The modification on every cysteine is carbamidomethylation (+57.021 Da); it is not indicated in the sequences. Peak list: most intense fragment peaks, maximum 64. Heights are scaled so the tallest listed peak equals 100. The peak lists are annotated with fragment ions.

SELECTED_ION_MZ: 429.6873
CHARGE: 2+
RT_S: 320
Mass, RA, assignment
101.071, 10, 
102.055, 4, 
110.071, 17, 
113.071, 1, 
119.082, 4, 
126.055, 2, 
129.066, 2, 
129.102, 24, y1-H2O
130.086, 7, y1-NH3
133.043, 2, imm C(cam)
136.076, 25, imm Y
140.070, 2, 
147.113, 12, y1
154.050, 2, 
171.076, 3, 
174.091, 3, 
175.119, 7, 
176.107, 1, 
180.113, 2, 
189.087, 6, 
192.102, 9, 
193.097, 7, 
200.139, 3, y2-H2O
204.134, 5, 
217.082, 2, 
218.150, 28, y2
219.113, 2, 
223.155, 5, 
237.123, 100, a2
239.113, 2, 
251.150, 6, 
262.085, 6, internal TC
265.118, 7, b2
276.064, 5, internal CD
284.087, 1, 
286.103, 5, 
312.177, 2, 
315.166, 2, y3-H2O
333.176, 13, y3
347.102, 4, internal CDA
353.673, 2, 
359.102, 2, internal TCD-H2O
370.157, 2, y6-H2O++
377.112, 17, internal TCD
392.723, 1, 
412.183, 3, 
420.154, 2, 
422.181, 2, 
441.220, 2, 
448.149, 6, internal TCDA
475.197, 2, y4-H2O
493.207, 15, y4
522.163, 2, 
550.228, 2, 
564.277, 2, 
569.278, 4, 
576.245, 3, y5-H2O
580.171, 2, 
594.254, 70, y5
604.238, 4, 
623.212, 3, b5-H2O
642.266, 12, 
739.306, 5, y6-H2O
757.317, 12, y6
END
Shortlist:
1. TYTCDAK - confident
Mods: only the fixed ones; Chemical formula: C35H55N9O14S; Theoretical neutral mass: 857.3589 Da; Explained intensity: 71%; Backbone bonds with an ion: 6 of 6; Source protein: Titin (TTN, Q8WZ42); Observed mass: 857.360 Da

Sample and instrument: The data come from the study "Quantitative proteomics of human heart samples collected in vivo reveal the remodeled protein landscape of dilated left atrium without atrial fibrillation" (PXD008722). The sample was sourced from Homo sapiens. Sample details: material: right atrium biopsy; clinical group: mitral valve regurgitation; fraction: 5. Protein cleavage by trypsin. Fragment spectra were generated by HCD and measured on Q Exactive.